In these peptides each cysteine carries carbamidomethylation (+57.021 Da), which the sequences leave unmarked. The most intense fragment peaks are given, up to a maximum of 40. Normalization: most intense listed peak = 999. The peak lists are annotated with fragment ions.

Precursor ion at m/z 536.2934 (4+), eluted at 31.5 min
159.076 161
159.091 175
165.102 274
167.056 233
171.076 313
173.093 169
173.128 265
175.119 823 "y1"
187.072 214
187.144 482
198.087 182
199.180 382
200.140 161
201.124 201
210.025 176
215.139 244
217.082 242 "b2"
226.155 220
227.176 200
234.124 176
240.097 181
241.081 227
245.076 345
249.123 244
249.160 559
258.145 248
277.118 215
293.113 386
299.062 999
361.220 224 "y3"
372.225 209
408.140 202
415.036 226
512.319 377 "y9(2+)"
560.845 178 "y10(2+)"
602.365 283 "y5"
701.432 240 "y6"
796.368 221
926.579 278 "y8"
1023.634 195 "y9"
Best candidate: TDGENTLKYPPPKVIQVSR (fairly confident, 90%)
Theoretical neutral mass: 2141.1481 Da | Precursor mass error: -1.7 ppm | Bond coverage: 8 of 18 | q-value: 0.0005

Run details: Proteins were proteolysed with trypsin. Fragmentation method: HCD.